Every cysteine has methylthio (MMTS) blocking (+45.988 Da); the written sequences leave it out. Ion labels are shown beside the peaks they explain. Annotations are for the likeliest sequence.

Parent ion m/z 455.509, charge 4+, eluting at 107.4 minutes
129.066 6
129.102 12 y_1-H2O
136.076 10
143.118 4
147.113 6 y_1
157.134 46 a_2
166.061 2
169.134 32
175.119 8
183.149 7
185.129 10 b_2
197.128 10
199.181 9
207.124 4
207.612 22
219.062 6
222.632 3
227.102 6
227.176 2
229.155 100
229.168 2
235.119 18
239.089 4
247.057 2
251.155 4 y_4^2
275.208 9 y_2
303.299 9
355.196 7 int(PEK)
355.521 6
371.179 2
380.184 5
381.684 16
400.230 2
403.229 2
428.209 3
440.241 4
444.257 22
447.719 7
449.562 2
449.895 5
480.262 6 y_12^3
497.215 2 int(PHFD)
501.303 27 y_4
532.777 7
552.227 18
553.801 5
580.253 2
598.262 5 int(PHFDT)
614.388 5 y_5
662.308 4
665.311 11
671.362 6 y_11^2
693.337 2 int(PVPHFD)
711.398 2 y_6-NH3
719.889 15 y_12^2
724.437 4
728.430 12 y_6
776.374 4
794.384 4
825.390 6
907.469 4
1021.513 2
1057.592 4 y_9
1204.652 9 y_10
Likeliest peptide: ALPVPHFDTINLPEKK
Confidence in the match: 0.99
Molecular formula: C85H135N21O23 | Share of listed intensity explained: 31% | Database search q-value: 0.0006 | From protein: Targeting protein for Xklp2 (Tpx2, A2APB8) | Position in protein: 567-582 | Taxon: Mus musculus | Observed mass: 1818.007 Da

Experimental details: Sample origin: Mus musculus. The sample: strain: TSGFP trophoblast stem cell line; material: trophoblast stem cells; genotype: Tbl1x-3xFlag overexpression; treatment: PD0325901; dose: 3 µM; extract: anti-FLAG co-immunoprecipitation of nuclear extract, on-bead digest; method: Q Exactive HF. Peptides were produced with trypsin as the protease. Peptides were fragmented with HCD.